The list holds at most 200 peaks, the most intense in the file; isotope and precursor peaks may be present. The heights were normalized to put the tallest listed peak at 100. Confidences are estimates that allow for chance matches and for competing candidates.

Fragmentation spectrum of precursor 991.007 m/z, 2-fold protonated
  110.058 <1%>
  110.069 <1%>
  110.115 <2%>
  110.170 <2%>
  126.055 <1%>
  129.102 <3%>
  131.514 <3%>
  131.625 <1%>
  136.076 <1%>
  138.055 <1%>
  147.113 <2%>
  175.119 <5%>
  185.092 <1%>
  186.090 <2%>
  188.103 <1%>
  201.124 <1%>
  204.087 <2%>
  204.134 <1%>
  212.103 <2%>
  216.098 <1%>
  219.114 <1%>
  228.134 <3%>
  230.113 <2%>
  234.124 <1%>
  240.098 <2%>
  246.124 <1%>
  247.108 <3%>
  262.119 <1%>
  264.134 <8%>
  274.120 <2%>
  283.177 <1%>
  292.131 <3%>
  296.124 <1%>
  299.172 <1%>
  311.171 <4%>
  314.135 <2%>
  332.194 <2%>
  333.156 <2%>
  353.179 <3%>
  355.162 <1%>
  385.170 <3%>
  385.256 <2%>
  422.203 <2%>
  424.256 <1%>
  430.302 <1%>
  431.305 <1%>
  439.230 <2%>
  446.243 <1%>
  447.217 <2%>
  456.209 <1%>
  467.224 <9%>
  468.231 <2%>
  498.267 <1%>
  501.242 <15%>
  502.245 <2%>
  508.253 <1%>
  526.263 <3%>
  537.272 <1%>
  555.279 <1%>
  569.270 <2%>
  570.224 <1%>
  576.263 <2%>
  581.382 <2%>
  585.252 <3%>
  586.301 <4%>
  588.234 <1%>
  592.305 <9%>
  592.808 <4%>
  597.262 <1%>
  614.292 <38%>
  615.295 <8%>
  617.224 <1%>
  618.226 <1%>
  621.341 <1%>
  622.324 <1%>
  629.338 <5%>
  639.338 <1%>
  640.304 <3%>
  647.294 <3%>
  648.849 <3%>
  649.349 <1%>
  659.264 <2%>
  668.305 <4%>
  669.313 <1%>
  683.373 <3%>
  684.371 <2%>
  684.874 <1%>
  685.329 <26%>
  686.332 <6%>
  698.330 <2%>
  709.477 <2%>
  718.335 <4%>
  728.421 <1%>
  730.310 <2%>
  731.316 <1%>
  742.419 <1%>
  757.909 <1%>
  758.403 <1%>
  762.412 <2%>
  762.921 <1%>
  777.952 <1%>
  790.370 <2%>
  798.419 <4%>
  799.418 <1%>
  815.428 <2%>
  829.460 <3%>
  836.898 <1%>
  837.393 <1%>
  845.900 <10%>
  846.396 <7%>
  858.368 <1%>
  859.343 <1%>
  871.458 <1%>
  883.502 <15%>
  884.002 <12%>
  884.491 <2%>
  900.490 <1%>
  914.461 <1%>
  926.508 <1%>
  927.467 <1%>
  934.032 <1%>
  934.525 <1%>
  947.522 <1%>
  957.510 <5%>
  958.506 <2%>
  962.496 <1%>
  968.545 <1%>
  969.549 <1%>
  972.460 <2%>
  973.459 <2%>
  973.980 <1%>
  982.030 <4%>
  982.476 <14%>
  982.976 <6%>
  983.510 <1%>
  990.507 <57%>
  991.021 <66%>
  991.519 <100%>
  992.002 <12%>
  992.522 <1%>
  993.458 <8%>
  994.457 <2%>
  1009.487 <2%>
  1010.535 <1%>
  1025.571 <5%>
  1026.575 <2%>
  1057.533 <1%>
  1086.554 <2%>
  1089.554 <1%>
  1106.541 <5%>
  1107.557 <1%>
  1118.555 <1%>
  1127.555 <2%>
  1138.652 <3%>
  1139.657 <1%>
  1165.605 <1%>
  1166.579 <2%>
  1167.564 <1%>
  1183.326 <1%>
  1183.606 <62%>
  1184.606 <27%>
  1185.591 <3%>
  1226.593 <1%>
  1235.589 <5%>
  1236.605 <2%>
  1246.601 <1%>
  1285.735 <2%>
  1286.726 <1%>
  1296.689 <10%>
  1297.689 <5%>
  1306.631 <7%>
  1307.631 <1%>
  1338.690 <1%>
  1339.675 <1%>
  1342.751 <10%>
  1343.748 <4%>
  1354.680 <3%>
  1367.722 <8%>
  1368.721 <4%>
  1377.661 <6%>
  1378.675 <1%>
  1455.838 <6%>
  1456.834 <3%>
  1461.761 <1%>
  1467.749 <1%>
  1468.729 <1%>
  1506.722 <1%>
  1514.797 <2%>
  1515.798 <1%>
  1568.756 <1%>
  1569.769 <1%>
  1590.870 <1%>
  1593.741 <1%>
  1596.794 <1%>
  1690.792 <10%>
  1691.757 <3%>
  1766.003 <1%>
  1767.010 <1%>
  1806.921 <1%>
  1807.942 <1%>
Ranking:
1. (pyro)-QQLNFALPEGASIKPNDR, very strong
PTMs: cyclisation to pyroglutamate on the N-terminus; Molecular formula: C87H137N25O28; Theoretical neutral mass: 1980.0065 Da; Bond coverage: 14 of 17; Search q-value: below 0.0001; Observed mass: 1979.999 Da; Order taken from the database: Q1-Q2, P15-D17
Peak identities: y1 175.119, internal-SI 201.124, a2 212.103, internal-GAS 216.098, internal-FA 219.114, internal-LN 228.134, internal-NF-CO 234.124, b2 240.098, internal-NF 262.119, internal-NFA 333.156, b3 353.179, internal-PEGA 355.162, a4 439.230, b4 467.224, b4 M+1 468.231, y4 501.242, y4 M+1 502.245, internal-PEGASI 555.279, a5 586.301, y11²⁺ 592.305, y11²⁺ M+1 592.808, b5-NH3 597.262, b5 614.292, b5 M+1 615.295, y5 629.338, y12²⁺ 648.849, y12²⁺ M+1 649.349, b6-NH3 668.305, b6-NH3 M+1 669.313, b6 685.329, b6 M+1 686.332, y6 742.419, b7 798.419, b7 M+1 799.418, y7 829.460, y16²⁺ 871.458, y8 900.490, y9 957.510, y9 M+1 958.506, y10 1086.554, y11-H2O 1165.605, y11-NH3 1166.579, y11 1183.606, y11 M+1 1184.606, y12 1296.689, y12 M+1 1297.689, y13 1367.722, y13 M+1 1368.721, y14 1514.797, y14 M+1 1515.798
Likely interfering peptide: QYPSEAAELFQAAEDNAK (2+, m/z 991.46): y1 147.113, b2 292.131, y3 332.194, y4 447.217, y5 576.263, y6 647.294, y7 718.335, y8 846.396, y9 993.458, y10 1106.541, y11 1235.589, y12 1306.631, y13 1377.661, y15 1593.741, y16 1690.792

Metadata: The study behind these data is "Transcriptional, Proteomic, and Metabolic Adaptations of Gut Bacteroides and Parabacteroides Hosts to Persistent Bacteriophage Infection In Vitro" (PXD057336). The protease used was trypsin. Instrument and fragmentation method: Orbitrap Exploris 480, HCD.